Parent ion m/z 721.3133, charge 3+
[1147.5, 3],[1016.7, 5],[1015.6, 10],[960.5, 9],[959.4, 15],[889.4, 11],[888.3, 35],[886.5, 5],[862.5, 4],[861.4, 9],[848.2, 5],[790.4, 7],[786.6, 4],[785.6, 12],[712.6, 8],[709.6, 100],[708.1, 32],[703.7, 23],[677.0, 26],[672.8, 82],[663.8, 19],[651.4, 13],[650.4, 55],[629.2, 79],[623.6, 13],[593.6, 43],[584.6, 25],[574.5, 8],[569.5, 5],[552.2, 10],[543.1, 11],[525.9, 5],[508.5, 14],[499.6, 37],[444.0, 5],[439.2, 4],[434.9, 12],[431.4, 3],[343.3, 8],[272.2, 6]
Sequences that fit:
  [+229.1629]-IPESETESTAS[+79.9663]APNS[+79.9663]PR [60%]
  [+229.1629]-IPESETES[+79.9663]TASAPNS[+79.9663]PR [35%]
Source protein: Son of sevenless homolog 1 (SOS1, Q07889); Species: Homo sapiens; Precursor neutral mass: 2160.918 Da
Matched peaks for the leading candidate: 272.2 [y2+], 439.2 [y3+], 650.4 [y5+], 888.3 [y7+], 959.4 [y8+], 1147.5 [y10+], 574.5 [y10++], 343.3 [b1+], 569.5 [b3+], 785.6 [b5+], 886.5 [b6+], 1015.6 [b7+], 508.5 [b7++], 790.4 [y7-H3PO4+], 431.4 [y8-H3PO4++], 543.1 [b8-H2O++], 593.6 [b9-H2O++], 629.2 [b10-H2O++], 672.8 [b11-H3PO4++], 712.6 [b11-H2O++], 708.1 [b12-H3PO4++], 552.2 [b8++ or y5-H3PO4+], 861.4 [y8-H3PO4+ or y16-H3PO4++], 651.4 [y5+ isotope], 786.6 [b5+ isotope], 889.4 [y7+ isotope], 960.5 [y8+ isotope], 1016.7 [b7+ isotope]

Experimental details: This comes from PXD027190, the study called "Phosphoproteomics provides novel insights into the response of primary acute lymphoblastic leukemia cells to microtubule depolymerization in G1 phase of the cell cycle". The sample was taken from Homo sapiens. Sample details: strain: ALL-5 primary acute lymphoblastic leukemia cells; material: cells (G1 phase, elutriated); health: acute lymphoblastic leukemia; medium: Iscove's Modified Dulbecco's Medium with supplements; extract: phosphopeptide enriched (TiO2 and Fe-NTA). Proteolysis was carried out with trypsin. Analysis was carried out on Orbitrap Fusion Lumos. Fragment masses are of low resolution, good to about 0.5 m/z.